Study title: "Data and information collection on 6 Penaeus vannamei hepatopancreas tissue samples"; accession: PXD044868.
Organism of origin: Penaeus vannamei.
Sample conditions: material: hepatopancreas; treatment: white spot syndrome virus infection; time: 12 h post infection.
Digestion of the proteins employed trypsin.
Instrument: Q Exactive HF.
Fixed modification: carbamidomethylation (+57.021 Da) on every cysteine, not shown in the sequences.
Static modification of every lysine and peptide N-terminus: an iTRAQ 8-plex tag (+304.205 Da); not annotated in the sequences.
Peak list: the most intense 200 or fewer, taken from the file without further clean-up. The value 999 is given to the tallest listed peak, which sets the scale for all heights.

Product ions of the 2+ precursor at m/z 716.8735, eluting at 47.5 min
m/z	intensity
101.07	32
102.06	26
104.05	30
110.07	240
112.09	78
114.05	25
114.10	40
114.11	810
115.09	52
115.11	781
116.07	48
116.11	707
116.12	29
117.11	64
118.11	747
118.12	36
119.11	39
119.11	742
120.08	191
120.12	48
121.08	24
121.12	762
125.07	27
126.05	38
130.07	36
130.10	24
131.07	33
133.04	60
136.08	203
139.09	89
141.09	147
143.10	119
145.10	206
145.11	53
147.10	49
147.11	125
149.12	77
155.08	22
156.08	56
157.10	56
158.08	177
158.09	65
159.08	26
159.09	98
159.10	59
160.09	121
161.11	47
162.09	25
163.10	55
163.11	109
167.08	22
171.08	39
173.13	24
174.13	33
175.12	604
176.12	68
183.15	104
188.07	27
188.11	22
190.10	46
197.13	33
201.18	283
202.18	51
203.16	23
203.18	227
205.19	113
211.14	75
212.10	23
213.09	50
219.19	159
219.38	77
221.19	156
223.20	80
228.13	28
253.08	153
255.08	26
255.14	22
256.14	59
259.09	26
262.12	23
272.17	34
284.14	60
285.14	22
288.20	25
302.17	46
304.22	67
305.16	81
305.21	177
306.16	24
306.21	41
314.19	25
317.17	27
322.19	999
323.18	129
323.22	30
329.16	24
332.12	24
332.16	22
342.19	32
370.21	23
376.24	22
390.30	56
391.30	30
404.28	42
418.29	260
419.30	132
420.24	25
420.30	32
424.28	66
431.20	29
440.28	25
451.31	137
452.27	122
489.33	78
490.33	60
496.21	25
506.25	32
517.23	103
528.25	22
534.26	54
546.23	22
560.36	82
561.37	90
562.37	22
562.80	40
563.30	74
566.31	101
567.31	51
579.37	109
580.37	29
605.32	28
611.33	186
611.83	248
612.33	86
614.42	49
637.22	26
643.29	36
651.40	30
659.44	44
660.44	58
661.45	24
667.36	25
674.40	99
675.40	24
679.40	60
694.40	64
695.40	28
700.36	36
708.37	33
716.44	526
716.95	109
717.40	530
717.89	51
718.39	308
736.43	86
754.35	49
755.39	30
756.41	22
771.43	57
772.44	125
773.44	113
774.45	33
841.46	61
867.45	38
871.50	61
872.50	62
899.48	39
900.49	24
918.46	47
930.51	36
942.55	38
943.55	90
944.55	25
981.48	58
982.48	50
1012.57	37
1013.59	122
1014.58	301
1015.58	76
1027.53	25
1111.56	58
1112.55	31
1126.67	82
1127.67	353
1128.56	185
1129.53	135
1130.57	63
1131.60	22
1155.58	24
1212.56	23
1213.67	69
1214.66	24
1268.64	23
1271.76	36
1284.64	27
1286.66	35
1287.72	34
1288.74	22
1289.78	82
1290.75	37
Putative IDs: {"FNLGYPDFR": 0.99}
Mods: only the fixed ones | Elemental formula: C61[13C]7H97N16[15N]O17 | Calculated monoisotopic mass: 1431.7454 Da | Matched intensity: 40% | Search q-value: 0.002 | Protein match: Xanthine dehydrogenase (C7M84_013571, A0A3R7NW33) | Location: 956-964
Annotation:
175.12	y1
322.19	y2
534.26	y4
754.35	y6
867.45	y7
981.48	y8
452.27	b1
566.31	b2
679.40	b3
736.43	b4
899.48	b5
1111.56	b7
158.09	y1-NH3
305.16	y2-NH3
517.23	y4-NH3
424.28	a1
651.40	a3
871.50	a5
708.37	p-NH3^2+
112.09	imm R-NH3
136.08	imm Y
114.10	reporter ion
114.11	reporter ion
115.11	reporter ion
116.11	reporter ion
116.12	reporter ion
117.11	reporter ion
118.11	reporter ion
118.12	reporter ion
119.11	reporter ion
119.11	reporter ion
120.12	reporter ion
121.12	reporter ion
176.12	y1 iso1
306.16	y2-NH3 iso1
872.50	a5 iso1
982.48	y8 iso1